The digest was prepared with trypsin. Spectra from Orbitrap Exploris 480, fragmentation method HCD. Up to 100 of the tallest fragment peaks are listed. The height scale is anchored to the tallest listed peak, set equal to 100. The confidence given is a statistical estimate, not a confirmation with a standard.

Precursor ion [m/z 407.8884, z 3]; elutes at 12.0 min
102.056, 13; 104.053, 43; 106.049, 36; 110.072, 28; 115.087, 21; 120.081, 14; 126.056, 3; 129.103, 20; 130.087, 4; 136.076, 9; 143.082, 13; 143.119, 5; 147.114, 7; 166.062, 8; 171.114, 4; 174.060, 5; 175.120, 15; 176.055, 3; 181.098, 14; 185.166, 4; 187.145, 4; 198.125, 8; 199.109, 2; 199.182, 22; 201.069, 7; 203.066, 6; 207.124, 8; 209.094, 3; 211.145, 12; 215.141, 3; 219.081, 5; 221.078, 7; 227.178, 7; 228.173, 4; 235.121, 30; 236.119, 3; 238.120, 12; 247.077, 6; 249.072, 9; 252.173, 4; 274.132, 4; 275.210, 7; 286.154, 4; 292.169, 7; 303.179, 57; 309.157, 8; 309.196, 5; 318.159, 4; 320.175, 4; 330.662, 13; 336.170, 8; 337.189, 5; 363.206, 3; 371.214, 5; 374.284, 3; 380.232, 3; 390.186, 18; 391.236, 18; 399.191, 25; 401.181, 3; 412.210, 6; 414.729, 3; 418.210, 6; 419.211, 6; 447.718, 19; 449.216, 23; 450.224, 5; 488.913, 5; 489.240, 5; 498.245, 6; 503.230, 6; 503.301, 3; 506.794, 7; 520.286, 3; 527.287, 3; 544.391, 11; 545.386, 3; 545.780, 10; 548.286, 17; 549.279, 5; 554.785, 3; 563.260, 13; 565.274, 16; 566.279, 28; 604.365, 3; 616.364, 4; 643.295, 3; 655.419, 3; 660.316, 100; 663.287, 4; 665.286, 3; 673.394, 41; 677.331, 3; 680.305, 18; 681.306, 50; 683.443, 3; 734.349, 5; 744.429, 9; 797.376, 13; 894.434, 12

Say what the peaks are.
660.316 (y6) | 104.053 (immonium M) | 110.072 (immonium H) | 399.191 (y7++) | 199.182 (a2) | 447.718 (y8++) | 390.186 (y7-H2O++) | 175.120 (y1) | 330.662 (y6++) | 102.056 (immonium E) | 563.260 (y5) | 797.376 (y7) | 894.434 (y8) | 545.780 (y10-H2O++) | 336.170 (int TPH) | 227.178 (b2) | 498.245 (y9++) | 489.240 (y9-H2O++) | 318.159 (int TPH-H2O) | 643.295 (y6-NH3) | 554.785 (y10++)

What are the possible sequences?
ILTPHPGEMAR
Chance of being right: 99%
Likely co-fragmented peptide: RYEVEGLVKK/3 at m/z 407.57, with 147.114 (y1) | 275.210 (y2) | 320.175 (b2) | 449.216 (b3) | 548.286 (b4) | 677.331 (b5) | 734.349 (b6)